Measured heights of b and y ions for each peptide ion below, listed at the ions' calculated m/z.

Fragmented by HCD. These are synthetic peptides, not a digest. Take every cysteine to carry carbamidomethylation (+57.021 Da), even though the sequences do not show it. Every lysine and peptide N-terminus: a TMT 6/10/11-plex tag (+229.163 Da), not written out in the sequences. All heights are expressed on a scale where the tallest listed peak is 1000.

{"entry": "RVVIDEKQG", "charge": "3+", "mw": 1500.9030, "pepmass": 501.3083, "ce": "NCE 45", "mz": [193.639, 204.098, 243.174, 292.708, 349.250, 386.271, 406.763, 471.285, 485.340, 561.356, 584.408, 649.913, 690.398, 697.492, 805.425, 812.519, 918.509, 941.562, 1116.646], "intensity": [330, 60, 130, 170, 60, 230, 1000, 120, 80, 230, 130, 50, 160, 70, 120, 370, 60, 150, 30], "annotation": ["b1^2", "y2", "b2^2", "b3^2", "b4^2", "b1", "b5^2", "b6^2", "b2", "y3", "b3", "b7^2", "y4", "b4", "y5", "b5", "y6", "b6", "y8"]}

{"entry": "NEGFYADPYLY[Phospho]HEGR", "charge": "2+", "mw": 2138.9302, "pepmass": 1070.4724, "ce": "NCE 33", "mz": [175.119, 232.140, 344.213, 361.183, 473.256, 498.242, 530.277, 677.346, 741.272, 840.409, 854.356, 911.446, 954.906, 1026.473, 1114.472, 1229.499, 1286.589, 1300.536, 1463.599, 1667.689, 1779.762], "intensity": [80, 170, 160, 40, 200, 70, 100, 150, 60, 130, 20, 80, 20, 1000, 910, 30, 30, 30, 20, 20, 20], "annotation": ["y1", "y2", "b1", "y3", "b2", "y4", "b3", "b4", "y5", "b5", "y6", "b6", "b13^2", "b7", "y8", "y9", "b9", "y10", "y11", "y13", "b12"]}

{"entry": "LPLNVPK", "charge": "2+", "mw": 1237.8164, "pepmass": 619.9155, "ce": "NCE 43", "mz": [343.254, 376.276, 440.307, 473.328, 553.391, 572.397, 667.434, 686.440, 766.502, 799.524, 896.577], "intensity": [470, 100, 30, 1000, 40, 70, 160, 70, 60, 20, 160], "annotation": ["b1", "y1", "b2", "y2", "b3", "y3", "b4", "y4", "b5", "y5", "y6"]}

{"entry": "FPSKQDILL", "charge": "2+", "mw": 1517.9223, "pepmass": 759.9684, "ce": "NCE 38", "mz": [245.186, 377.239, 459.794, 523.824, 561.323, 571.853, 581.337, 637.879, 694.421, 958.613, 1045.646, 1142.698], "intensity": [10, 310, 30, 40, 10, 10, 1000, 200, 130, 10, 10, 140], "annotation": ["y2", "b1", "b4^2", "b5^2", "b3", "y8^2", "b6^2", "b7^2", "b8^2", "y6", "y7", "y8"]}

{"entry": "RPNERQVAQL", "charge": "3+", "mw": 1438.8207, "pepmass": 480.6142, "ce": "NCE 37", "mz": [132.102, 193.639, 260.160, 299.187, 331.198, 363.708, 386.271, 422.238, 441.759, 505.788, 555.323, 590.841, 654.870, 714.426, 1054.564], "intensity": [617, 206, 88, 29, 29, 147, 147, 59, 588, 235, 412, 1000, 412, 88, 88], "annotation": ["y1", "b1^2", "y2", "b3^2", "y3", "b4^2", "b1", "y7^2", "b5^2", "b6^2", "b7^2", "b8^2", "b9^2", "y6", "y9"]}

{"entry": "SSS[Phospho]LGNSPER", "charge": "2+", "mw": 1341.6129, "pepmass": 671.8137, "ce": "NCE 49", "mz": [175.119, 304.162, 317.202, 401.214, 404.234, 488.246, 602.289, 659.311, 772.395], "intensity": [1000, 40, 340, 300, 170, 130, 40, 110, 70], "annotation": ["y1", "y2", "b1", "y3", "b2", "y4", "y5", "y6", "y7"]}

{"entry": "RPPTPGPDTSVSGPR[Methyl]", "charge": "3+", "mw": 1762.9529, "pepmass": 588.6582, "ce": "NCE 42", "mz": [172.108, 189.135, 193.639, 242.166, 286.187, 290.692, 341.216, 343.209, 386.271, 389.742, 418.253, 430.241, 465.238, 466.779, 493.749, 524.293, 529.309, 542.275, 574.817, 592.799, 616.341, 618.333, 667.867, 681.424, 689.852, 711.383, 717.389, 739.894, 788.420, 832.416, 835.499, 929.469, 986.490, 1047.578, 1083.543, 1184.591, 1235.658, 1281.643, 1378.696], "intensity": [260, 370, 40, 50, 100, 70, 170, 170, 300, 20, 180, 480, 120, 60, 20, 1000, 230, 160, 210, 10, 370, 540, 190, 80, 170, 140, 760, 140, 30, 280, 80, 220, 350, 30, 330, 30, 30, 20, 60], "annotation": ["y3^2", "y1", "b1^2", "b2^2", "y2", "b3^2", "b4^2", "y3", "b1", "b5^2", "b6^2", "y4", "y9^2", "b7^2", "y10^2", "b8^2", "y5", "y11^2", "b9^2", "y12^2", "y6", "b10^2", "b11^2", "b4", "y14^2", "b12^2", "y7", "b13^2", "b14^2", "y8", "b6", "y9", "y10", "b8", "y11", "y12", "b10", "y13", "y14"]}

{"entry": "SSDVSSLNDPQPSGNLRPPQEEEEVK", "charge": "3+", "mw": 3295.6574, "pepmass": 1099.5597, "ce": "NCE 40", "mz": [317.202, 376.276, 404.234, 475.344, 519.261, 604.387, 608.817, 618.330, 657.343, 705.362, 733.429, 735.393, 791.936, 792.394, 862.472, 877.468, 905.478, 969.510, 991.515, 992.500, 1019.521, 1033.539, 1082.066, 1089.553, 1134.548, 1139.579, 1196.601, 1216.626, 1231.600, 1296.659, 1313.679, 1359.659, 1389.709, 1938.013], "intensity": [120, 320, 80, 160, 1000, 100, 10, 240, 140, 240, 90, 30, 30, 260, 80, 100, 100, 270, 80, 60, 140, 30, 830, 10, 770, 40, 20, 90, 20, 30, 300, 50, 20, 20], "annotation": ["b1", "y1", "b2", "y2", "b3", "y3", "y8^2", "b4", "y9^2", "b5", "y4", "y10^2", "y11^2", "b6", "y5", "y13^2", "b7", "y15^2", "y6", "b17^2", "b8", "y16^2", "y17^2", "b19^2", "b9", "y18^2", "y19^2", "y8", "b10", "y21^2", "y9", "b11", "y23^2", "y15"]}

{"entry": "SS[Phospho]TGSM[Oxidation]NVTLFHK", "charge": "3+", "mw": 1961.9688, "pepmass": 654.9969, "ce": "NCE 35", "mz": [257.171, 317.202, 330.705, 376.276, 387.247, 437.771, 484.201, 513.335, 585.248, 642.270, 660.403, 729.302, 773.487, 874.535, 876.337, 990.380, 1089.448], "intensity": [680, 80, 290, 1000, 100, 120, 40, 1000, 20, 110, 740, 60, 280, 340, 60, 100, 20], "annotation": ["y2^2", "b1", "y3^2", "y1", "y4^2", "y5^2", "b2", "y2", "b3", "b4", "y3", "b5", "y4", "y5", "b6", "b7", "b8"]}

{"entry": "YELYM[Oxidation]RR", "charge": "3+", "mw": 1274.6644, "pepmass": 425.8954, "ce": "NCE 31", "mz": [166.114, 175.119, 239.631, 321.163, 331.220, 377.705, 393.234, 442.226, 478.255, 522.276, 551.284, 635.360, 798.424, 883.445], "intensity": [70, 380, 10, 10, 40, 160, 250, 20, 20, 1000, 50, 510, 80, 10], "annotation": ["y2^2", "y1", "y3^2", "y4^2", "y2", "y5^2", "b1", "y6^2", "y3", "b2", "b6^2", "b3", "b4", "y6"]}

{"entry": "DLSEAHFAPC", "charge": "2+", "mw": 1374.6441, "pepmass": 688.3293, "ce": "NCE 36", "mz": [179.048, 276.101, 345.197, 347.138, 441.730, 458.281, 515.264, 545.313, 550.782, 674.356, 745.393, 882.452, 1029.520, 1100.557], "intensity": [230, 860, 50, 100, 770, 40, 150, 60, 80, 350, 1000, 320, 140, 70], "annotation": ["y1", "y2", "b1", "y3", "b6^2", "b2", "b7^2", "b3", "b8^2", "b4", "b5", "b6", "b7", "b8"]}

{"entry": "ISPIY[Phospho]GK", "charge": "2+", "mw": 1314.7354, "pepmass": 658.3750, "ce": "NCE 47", "mz": [343.254, 376.276, 430.286, 433.297, 443.735, 527.339, 640.423, 676.327, 789.411, 886.464, 973.496], "intensity": [1000, 570, 710, 600, 60, 60, 140, 370, 70, 200, 130], "annotation": ["b1", "y1", "b2", "y2", "y5^2", "b3", "b4", "y3", "y4", "y5", "y6"]}

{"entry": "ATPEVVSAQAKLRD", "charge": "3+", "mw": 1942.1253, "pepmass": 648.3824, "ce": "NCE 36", "mz": [134.045, 290.146, 301.207, 380.748, 402.255, 403.230, 416.266, 480.295, 515.814, 559.330, 608.864, 628.350, 658.398, 722.920, 727.419, 760.488, 770.959, 771.446, 821.970, 826.487, 827.501, 831.525, 913.519, 959.584, 984.556, 1030.621, 1117.653, 1216.721, 1315.790, 1541.885], "intensity": [30, 80, 440, 30, 600, 40, 80, 60, 130, 200, 180, 790, 300, 50, 630, 50, 170, 1000, 360, 190, 190, 120, 60, 90, 60, 80, 230, 100, 40, 50], "annotation": ["y1", "y2", "b1", "y4^2", "b2", "y3", "y5^2", "y6^2", "y7^2", "y8^2", "y9^2", "b4", "y10^2", "y11^2", "b5", "y4", "b11^2", "y12^2", "y13^2", "b6", "b12^2", "y5", "b7", "y6", "b8", "y7", "y8", "y9", "y10", "y12"]}

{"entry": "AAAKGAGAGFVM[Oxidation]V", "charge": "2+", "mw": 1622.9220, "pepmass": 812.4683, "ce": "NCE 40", "mz": [265.122, 301.207, 364.190, 372.244, 443.282, 464.803, 493.313, 528.832, 557.343, 630.877, 680.411, 800.539, 857.561, 928.598, 985.620, 1056.657, 1113.678, 1260.746], "intensity": [120, 150, 20, 130, 100, 120, 160, 320, 1000, 780, 300, 90, 50, 50, 60, 60, 90, 70], "annotation": ["y2", "b1", "y3", "b2", "b3", "b6^2", "b7^2", "b8^2", "b9^2", "b10^2", "b11^2", "b4", "b5", "b6", "b7", "b8", "b9", "b10"]}